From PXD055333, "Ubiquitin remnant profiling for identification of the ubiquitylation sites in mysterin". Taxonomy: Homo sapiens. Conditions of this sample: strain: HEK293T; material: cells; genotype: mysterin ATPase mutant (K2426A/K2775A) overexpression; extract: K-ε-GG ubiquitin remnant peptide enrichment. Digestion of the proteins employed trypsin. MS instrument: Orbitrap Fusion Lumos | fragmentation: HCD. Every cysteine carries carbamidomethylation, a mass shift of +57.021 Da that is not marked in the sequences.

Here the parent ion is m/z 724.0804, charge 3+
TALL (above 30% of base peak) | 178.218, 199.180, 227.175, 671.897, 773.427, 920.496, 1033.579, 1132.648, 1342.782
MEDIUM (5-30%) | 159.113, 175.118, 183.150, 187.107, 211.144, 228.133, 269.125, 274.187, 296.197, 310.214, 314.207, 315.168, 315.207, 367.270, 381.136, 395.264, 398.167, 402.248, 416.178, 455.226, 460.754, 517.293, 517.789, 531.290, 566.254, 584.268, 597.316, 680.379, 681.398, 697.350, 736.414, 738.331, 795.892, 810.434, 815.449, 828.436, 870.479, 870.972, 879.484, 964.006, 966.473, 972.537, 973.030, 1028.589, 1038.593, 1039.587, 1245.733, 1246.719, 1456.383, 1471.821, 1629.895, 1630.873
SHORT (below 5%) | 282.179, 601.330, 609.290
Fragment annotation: 1342.78 -> y11; 1033.58 -> y8; 920.50 -> y7; 199.18 -> a2; 671.90 -> y11^2+; 773.43 -> y6; 227.18 -> b2; 1132.65 -> y9; 296.20 -> b3-H2O; 531.29 -> y5; 870.97 -> y15-NH3^2+; 402.25 -> y4; 314.21 -> b3; 870.48 -> y15-H2O^2+; 159.11 -> internal SV-CO; 815.45 -> y14^2+; 1471.82 -> y12; 1629.90 -> y14; 175.12 -> y1; 416.18 -> internal QGTE; 828.44 -> b8; 395.26 -> b4-H2O; 460.75 -> y7^2+; 1245.73 -> y10; 187.11 -> internal SV; 879.48 -> y15^2+; 810.43 -> b8-H2O; 972.54 -> y17^2+; 315.17 -> internal SVQ; 517.29 -> y8^2+; 228.13 -> internal VQ; 211.14 -> internal PL; 310.21 -> internal PLV; 736.41 -> y12^2+; 964.01 -> y17-NH3^2+; 1038.59 -> b10; 183.15 -> internal PL-CO; 274.19 -> y2; 681.40 -> b7-H2O
First choice: ILSVQGTEPLVLFK(+114.04)EGAVR
Match probability: 0.99
PTMs: a diglycine remnant of ubiquitin on K14
Precursor mass error: +1.7 ppm
Intensity explained: 81%
Species: Homo sapiens